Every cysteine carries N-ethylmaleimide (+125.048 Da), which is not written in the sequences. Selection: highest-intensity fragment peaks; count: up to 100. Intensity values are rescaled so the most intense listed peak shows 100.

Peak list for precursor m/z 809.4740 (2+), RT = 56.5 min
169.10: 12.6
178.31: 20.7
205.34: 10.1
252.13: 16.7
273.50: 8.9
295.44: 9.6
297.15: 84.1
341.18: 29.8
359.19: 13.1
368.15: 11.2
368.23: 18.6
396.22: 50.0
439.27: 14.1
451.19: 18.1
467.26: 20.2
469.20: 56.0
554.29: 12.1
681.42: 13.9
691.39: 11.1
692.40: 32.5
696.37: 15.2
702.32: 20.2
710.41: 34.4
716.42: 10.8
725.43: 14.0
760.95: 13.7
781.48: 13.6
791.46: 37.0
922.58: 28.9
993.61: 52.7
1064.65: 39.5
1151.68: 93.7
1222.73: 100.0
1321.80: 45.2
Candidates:
1. PAQVASAALPRPAQLK - 50%
2. PAQVASAAIPRPAQLK - 50%
Leucine and isoleucine cannot be told apart here.
Precursor neutral mass: 1616.933 Da
Peaks accounted for, assuming the first: b2+ at 169.10, b3+ at 297.15, a4+ at 368.23, b4+ at 396.22, a5+ at 439.27, b5+ at 467.26, b6+ at 554.29, b8+ at 696.37, y14-H2O++ at 716.42, y14++ at 725.43, y15++ at 760.95, y8+ at 922.58, y9+ at 993.61, y10+ at 1064.65, y11+ at 1151.68, y12+ at 1222.73, y13+ at 1321.80

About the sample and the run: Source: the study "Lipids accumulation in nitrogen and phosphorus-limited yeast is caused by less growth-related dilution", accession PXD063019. Species in the dataset: Yarrowia lipolytica and Rhodotorula toruloides. The sample: strain: IFO0880; material: cells; method: label-free data-dependent acquisition, Orbitrap Fusion Lumos. The proteins were cleaved with trypsin. Fragmentation: HCD.